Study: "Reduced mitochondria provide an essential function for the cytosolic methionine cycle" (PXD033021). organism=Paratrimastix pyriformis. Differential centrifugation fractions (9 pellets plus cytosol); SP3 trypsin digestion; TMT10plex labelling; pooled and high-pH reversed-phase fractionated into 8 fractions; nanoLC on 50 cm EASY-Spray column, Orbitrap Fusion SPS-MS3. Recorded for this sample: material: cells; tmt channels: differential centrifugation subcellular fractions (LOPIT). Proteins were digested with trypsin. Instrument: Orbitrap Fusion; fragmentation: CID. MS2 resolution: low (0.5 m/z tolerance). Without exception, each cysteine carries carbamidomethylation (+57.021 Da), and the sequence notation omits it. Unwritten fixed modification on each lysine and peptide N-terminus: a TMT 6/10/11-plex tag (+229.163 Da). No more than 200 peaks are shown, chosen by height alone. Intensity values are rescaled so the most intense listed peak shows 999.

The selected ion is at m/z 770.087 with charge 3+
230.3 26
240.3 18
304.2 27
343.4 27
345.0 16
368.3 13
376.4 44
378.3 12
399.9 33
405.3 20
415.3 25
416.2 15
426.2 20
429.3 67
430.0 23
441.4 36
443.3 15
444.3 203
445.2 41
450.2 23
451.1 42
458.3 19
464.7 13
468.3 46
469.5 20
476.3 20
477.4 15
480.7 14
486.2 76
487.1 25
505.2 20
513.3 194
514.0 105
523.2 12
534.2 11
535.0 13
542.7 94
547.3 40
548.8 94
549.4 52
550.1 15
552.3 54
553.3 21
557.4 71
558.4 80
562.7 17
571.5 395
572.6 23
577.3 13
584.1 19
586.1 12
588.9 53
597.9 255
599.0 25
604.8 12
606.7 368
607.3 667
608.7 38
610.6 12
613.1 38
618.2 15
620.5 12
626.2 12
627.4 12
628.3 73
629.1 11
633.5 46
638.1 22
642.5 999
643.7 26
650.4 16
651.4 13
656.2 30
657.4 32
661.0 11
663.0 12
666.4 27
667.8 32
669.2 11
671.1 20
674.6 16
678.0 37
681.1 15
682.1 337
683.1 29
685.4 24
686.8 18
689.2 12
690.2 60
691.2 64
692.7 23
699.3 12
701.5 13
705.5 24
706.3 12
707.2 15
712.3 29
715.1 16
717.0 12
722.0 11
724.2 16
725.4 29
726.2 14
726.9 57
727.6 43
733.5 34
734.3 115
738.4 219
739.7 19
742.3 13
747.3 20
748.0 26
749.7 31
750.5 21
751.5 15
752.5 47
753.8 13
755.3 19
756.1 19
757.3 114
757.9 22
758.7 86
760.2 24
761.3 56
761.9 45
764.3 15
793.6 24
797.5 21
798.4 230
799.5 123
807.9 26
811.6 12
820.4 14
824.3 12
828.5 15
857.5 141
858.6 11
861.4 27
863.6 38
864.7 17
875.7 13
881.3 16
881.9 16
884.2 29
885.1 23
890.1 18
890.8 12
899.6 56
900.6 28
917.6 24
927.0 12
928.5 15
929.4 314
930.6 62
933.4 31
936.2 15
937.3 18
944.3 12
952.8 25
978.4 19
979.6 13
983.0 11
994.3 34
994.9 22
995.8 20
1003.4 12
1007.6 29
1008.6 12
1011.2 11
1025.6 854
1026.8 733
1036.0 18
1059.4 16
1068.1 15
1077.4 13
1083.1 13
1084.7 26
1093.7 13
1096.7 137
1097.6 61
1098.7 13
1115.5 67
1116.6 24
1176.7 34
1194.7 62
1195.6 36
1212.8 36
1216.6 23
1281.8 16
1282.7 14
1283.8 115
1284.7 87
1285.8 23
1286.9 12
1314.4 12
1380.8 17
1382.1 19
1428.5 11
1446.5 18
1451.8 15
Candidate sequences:
1) DIVAGLTQGGAAPAPAAAAATER, 99%
Molecular formula: C96[13C]4H167N28[15N]O33
Calculated monoisotopic mass: 2307.2386 Da
Cleavages seen: 13 of 22
From protein: NAD(P) transhydrogenase, mitochondrial (PAPYR_8461, B0F474)
Taxon: Paratrimastix pyriformis
Peptide ends: one end was not made by the enzyme
Fragment assignments:
304.2 → y2
405.3 → y3
513.3 → y11 2+
547.3 → y5
548.8 → y12 2+
557.4 → b3
571.5 → b10 2+
597.9 → b11-H2O 2+
606.7 → b11 2+
628.3 → b4
642.5 → b12 2+
682.1 → b13-H2O 2+
685.4 → b5
705.5 → y16 2+
798.4 → b6
799.5 → b6 iso1
857.5 → y9
858.6 → y9 iso1
899.6 → b7
900.6 → b7 iso1
1025.6 → y11
1084.7 → b9
1096.7 → y12
1097.6 → y12 iso1
1194.7 → b11-H2O
1195.6 → b11-H2O iso1
1212.8 → b11
1283.8 → b12
1284.7 → b12 iso1